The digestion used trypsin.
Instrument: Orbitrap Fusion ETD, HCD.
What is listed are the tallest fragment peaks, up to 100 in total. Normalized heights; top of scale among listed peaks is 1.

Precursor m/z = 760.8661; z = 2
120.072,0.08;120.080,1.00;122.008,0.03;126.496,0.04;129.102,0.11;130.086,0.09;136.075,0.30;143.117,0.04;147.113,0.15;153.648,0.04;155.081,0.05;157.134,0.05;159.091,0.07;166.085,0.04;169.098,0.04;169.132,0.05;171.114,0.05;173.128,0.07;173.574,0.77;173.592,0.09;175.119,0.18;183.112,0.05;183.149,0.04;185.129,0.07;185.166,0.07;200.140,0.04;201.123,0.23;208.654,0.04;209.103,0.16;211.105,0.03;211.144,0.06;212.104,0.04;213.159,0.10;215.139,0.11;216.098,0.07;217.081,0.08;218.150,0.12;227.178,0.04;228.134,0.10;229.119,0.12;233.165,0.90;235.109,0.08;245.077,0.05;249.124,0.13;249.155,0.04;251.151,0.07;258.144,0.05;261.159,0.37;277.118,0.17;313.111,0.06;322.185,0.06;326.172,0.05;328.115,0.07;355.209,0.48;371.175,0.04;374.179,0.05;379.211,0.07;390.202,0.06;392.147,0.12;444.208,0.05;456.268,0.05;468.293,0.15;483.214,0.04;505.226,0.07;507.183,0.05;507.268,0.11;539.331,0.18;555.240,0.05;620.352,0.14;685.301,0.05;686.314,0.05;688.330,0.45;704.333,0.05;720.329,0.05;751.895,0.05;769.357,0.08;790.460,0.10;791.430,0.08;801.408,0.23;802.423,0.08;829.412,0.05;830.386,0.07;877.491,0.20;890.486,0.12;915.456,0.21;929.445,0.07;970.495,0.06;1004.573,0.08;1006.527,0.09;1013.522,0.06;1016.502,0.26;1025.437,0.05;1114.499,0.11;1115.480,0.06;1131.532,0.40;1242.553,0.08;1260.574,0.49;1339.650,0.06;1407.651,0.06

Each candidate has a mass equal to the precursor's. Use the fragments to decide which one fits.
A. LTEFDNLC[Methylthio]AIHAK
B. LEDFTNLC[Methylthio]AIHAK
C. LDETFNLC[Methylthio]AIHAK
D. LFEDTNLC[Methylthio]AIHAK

Chosen: D (LFEDTNLC[Methylthio]AIHAK).

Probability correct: 0.99
Marked peaks: 147.113 y1+; 218.150 y2+; 355.209 y3+; 468.293 y4+; 539.331 y5+; 688.330 y6+; 801.408 y7+; 915.456 y8+; 1016.502 y9+; 1131.532 y10+; 1260.574 y11+; 1407.651 y12+; 704.333 y12++; 261.159 b2+; 390.202 b3+; 505.226 b4+; 720.329 b6+; 129.102 y1-H2O+; 130.086 y1-NH3+; 200.140 y2-H2O+; 201.123 y2-NH3+; 1114.499 y10-NH3+; 1242.553 y11-H2O+; 233.165 a2+; 157.134 AI-CO internal; 185.129 AI internal; 209.103 HA internal; 216.098 TN internal; 217.081 DT internal; 228.134 NL internal; 245.077 ED internal; 249.124 FE-CO internal; 251.151 IH internal; 277.118 FE internal; 322.185 AIH internal; 392.147 FED internal; 444.208 DTNL internal; 120.080 imm F